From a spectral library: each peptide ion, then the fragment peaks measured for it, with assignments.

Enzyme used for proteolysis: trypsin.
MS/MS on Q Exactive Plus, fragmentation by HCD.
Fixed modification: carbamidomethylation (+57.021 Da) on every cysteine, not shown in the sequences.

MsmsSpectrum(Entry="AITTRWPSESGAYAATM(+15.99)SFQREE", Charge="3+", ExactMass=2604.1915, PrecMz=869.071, peaks=[
    (185.090, 156, "internal PS"),
    (185.128, 233, "b2"),
    (207.111, 150, "internal AY-28"),
    (215.137, 124, "internal IT"),
    (216.096, 126, "internal SGA"),
    (235.106, 144, "internal AY"),
    (359.191, 199),
    (433.202, 709, "y3"),
    (540.265, 228),
    (543.324, 251, "b5"),
    (561.260, 310, "y4"),
    (584.786, 169, "b11-18^2"),
    (593.793, 162, "b11^2"),
    (620.301, 137, "b12-18^2"),
    (629.313, 231, "b12^2"),
    (629.812, 263, "b12^2 isotope"),
    (708.327, 346, "y5"),
    (710.845, 175, "b13^2"),
    (729.404, 243, "b6"),
    (746.859, 124),
    (777.341, 122, "y6-18"),
    (789.908, 133),
    (795.354, 838, "y6"),
    (851.405, 176),
    (854.436, 162),
    (858.404, 140),
    (859.914, 180),
    (860.406, 307),
    (878.391, 266, "y7-64"),
    (889.950, 180),
    (890.452, 227),
    (942.388, 342, "y7"),
    (943.405, 149),
    (960.498, 152),
    (979.437, 411, "y8-64"),
    (1025.450, 124),
    (1032.473, 123),
    (1042.523, 250, "b9"),
    (1043.430, 478, "y8"),
    (1045.469, 153),
    (1050.475, 534, "y9-64"),
    (1073.501, 207),
    (1103.524, 150),
    (1114.473, 659, "y9"),
    (1116.490, 144),
    (1121.510, 357, "y10-64"),
    (1129.547, 175, "b10"),
    (1159.589, 129),
    (1179.025, 136),
    (1185.506, 350, "y10"),
    (1186.546, 432),
    (1202.538, 133, "y21-17^2"),
    (1229.611, 318, "a12"),
    (1257.613, 999, "b12"),
    (1284.574, 183, "y11-64"),
    (1307.613, 207),
    (1378.660, 197),
    (1393.681, 149),
    (1420.675, 276, "b13"),
    (1463.718, 156, "a14"),
    (1491.707, 213, "b14"),
    (1534.744, 123, "a15"),
    (1562.747, 142, "b15"),
    (1563.722, 207)
])
Confidence: 0.99